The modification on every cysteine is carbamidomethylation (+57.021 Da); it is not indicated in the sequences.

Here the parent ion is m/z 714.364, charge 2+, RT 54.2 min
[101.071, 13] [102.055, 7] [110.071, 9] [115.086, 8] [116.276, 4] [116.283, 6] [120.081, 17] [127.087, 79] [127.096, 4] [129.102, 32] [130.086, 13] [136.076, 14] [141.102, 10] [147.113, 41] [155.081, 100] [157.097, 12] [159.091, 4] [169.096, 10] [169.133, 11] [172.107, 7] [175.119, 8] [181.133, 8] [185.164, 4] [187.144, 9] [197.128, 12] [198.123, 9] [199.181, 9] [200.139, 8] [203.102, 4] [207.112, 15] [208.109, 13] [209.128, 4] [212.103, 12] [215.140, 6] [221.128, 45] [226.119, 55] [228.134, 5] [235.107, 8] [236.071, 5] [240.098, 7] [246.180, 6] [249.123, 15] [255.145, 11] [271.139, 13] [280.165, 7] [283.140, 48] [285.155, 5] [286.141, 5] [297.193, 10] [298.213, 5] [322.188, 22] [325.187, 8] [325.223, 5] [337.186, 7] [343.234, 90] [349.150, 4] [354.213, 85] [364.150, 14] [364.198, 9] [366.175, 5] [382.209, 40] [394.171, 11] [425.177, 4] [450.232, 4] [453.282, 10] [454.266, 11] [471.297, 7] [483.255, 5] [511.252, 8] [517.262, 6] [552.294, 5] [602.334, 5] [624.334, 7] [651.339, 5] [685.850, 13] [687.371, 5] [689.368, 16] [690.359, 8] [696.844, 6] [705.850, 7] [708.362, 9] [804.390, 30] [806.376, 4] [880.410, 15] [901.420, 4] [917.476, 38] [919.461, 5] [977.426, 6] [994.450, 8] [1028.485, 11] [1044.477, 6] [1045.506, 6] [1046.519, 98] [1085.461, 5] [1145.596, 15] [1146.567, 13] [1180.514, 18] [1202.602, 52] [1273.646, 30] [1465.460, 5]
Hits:
- GPAGVELN[+0.9840]SMQPVK (confident, 99%)
Bonds covered: 13 of 13 | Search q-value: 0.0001 | Protein match: Solute carrier family 2, facilitated glucose transporter member 3 (Slc2a3, P32037) | Protein positions: 474-487 | Organism: Mus musculus | Neutral mass: 1426.713 Da
Peak identities: 155.081 (b2), 1046.519 (y9), 343.234 (y3), 354.213 (a5), 127.087 (a2), 226.119 (b3), 1202.602 (y11), 283.140 (b4), 147.113 (y1), 382.209 (b5), 917.476 (y8), 129.102 (y1-H2O), 804.390 (y7), 1273.646 (y12), 689.368 (y6), 1145.596 (y10), 101.071 (imm. Q), 685.850 (y13++), 208.109 (b3-H2O), 130.086 (y1-NH3), 157.097 (int. GV), 197.128 (int. PV), 454.266 (y4-NH3), 169.133 (int. PV-CO), 255.145 (a4), 141.102 (int. PA-CO), 169.096 (int. PA), 453.282 (y4-H2O), 364.198 (b5-H2O), 198.123 (a3), 325.187 (int. QPV), 511.252 (b6), 102.055 (imm. E), 624.334 (b7), 705.850 (precursor-NH3++), 471.297 (y4), 246.180 (y2), 286.141 (int. GVE), 602.334 (y5), 483.255 (a6), 228.134 (int. AGV), 325.223 (y3-H2O), 450.232 (y8-H2O++)

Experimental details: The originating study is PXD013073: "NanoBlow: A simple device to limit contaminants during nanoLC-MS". The sample was prepared from Mus musculus. Sample conditions: material: brain tryptic digest; dose: 100 ng peptide injected. Proteolytic enzyme: trypsin. Fragmentation: HCD; instrument: Q Exactive.